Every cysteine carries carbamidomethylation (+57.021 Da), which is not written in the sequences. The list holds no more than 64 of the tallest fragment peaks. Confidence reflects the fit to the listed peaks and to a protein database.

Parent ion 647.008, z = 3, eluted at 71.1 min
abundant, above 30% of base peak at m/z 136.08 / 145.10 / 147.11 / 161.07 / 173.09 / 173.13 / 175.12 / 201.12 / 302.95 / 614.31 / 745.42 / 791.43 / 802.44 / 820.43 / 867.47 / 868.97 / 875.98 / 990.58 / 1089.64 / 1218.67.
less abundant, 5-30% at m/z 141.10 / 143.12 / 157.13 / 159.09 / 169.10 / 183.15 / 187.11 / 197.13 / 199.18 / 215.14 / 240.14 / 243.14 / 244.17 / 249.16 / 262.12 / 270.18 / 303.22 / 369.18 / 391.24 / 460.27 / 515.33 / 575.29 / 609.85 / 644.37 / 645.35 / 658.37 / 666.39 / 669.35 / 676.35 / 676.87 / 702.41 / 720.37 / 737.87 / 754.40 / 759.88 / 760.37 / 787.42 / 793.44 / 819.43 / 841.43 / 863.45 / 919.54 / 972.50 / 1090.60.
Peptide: GMFNSALEVAKFEGAVIR [0.99]
Theoretical neutral mass: 1938.0033 Da; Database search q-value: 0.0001; From protein: Ribosome biogenesis protein BMS1 homolog (BMS1, Q14692); Position in protein: 1045-1062; Protein's organism: Homo sapiens; Observed mass: 1938.002 Da; Order not shown by the fragments: G1-M2, S5-A6, G14-I17
Assignments:
175.12 → y1
515.33 → y5
644.37 → y6
791.43 → y7
919.54 → y8
460.27 → y8²⁺
990.58 → y9
1089.64 → y10
1218.67 → y11
609.85 → y11²⁺
666.39 → y12²⁺
745.42 → y14²⁺
802.44 → y15²⁺
875.98 → y16²⁺
793.44 → y15-H2O²⁺
867.47 → y16-NH3²⁺
161.07 → a2

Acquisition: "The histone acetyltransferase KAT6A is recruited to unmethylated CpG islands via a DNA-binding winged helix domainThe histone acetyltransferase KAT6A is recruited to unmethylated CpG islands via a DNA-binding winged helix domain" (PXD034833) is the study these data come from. Taxon: Homo sapiens. Proteins were digested with trypsin. The measurements used Q Exactive HF as the mass spectrometer and HCD for fragmentation.